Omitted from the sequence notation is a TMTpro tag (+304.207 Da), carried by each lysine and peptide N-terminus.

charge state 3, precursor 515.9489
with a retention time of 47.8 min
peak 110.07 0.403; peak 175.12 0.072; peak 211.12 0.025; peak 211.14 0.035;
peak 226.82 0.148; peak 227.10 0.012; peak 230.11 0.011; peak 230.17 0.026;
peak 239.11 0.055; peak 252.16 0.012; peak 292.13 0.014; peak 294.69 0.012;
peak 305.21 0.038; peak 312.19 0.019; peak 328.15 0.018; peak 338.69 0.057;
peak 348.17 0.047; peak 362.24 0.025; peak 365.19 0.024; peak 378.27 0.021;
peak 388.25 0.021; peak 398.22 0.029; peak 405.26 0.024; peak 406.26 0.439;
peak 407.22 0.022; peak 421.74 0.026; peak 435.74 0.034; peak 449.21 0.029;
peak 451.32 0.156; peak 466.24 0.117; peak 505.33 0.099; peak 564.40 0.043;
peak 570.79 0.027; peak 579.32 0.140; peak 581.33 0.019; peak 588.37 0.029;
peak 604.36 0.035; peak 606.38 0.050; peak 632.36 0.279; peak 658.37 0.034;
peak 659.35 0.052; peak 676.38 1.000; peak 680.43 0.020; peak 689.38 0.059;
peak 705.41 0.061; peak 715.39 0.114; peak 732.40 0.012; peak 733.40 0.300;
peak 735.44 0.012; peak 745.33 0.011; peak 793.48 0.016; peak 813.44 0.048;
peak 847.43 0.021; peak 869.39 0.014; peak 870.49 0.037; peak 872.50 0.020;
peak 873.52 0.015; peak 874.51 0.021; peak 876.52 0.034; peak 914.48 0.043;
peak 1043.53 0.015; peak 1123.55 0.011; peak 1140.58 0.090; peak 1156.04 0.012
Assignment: TPETHPLTW[Trp->Kynurenin]R, probable
Modified residues: oxidation to kynurenine on W9
Molecular formula: C63[13C]7H109N17[15N]2O20
Precursor error: -1.5 ppm
Bonds covered: 9 of 9
Ions assigned:
ion	m/z
y1	175.12
y2	365.19
y3	466.24
y4	579.32
y5	676.38
y5^2	338.69
y6	813.44
y6^2	407.22
y7	914.48
y8	1043.53
y9	1140.58
y9^2	570.79
b1	406.26
b3	632.36
b4	733.40
b5^2	435.74
y2-17	348.17
y3-17	449.21
y5-18	658.37
y5-17	659.35
y6-18^2	398.22
y9-17	1123.55
b4-18	715.39
a1	378.27
a3	604.36
a4	705.41
int TH-28	211.12
int PL	211.14
int PE	227.10
int TH	239.11
int TW[Trp->Kynurenin]	292.13
int PLT	312.19
int PET	328.15
immonium H	110.07
whole tag	305.21

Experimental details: The proteins had been digested by trypsin. Which instrument? Orbitrap Fusion Lumos.